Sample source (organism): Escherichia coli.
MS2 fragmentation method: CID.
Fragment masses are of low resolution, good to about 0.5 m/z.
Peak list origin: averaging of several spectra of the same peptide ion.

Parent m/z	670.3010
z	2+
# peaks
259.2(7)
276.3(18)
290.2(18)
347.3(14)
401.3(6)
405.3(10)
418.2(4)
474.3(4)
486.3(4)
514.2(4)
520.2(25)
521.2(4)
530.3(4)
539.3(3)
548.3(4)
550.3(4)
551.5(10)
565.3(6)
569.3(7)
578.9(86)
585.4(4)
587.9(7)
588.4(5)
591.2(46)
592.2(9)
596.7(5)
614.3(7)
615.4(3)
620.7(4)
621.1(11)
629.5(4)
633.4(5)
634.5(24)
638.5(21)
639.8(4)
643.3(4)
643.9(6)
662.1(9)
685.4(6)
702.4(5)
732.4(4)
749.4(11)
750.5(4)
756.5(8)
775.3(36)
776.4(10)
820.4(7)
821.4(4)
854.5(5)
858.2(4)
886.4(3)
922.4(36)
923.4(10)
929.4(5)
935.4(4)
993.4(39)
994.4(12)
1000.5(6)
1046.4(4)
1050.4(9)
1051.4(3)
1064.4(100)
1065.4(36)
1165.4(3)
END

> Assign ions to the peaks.
290.2 = y2 +DR; 405.3 = y3 +D; 520.2 = y4 +D; 591.2 = y5 +A; 775.3 = y7 +LA; 922.4 = y8 +M[+15.9949]; 993.4 = y9 +A; 1064.4 = y10 +A; 276.3 = b2 +FQ; 347.3 = b3 +A; 418.2 = b4 +A; 565.3 = b5 +M[+15.9949]; 749.4 = b7 +LA; 820.4 = b8 +A; 935.4 = b9 +D; 1050.4 = b10 +D; 1165.4 = b11 +D; 1046.4 = y10-H2O; 259.2 = b2-NH3; 401.3 = b4-NH3; 548.3 = b5-NH3; 732.4 = b7-NH3; 521.2 = y4 iso1; 592.2 = y5 iso1; 750.5 = b7 iso1; 776.4 = y7 iso1; 821.4 = b8 iso1; 923.4 = y8 iso1; 994.4 = y9 iso1; 1051.4 = b10 iso1; 1065.4 = y10 iso1

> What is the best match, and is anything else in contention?
FQAAM[+15.9949]LAADDDR, 99%

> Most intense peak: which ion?
The signal at m/z 1064.4 corresponds to y10, namely the last 10 residues (AAMLAADDDR), charge 1+.

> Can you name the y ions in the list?
y2, y3, y4, y5, y7, y8, y9 and y10.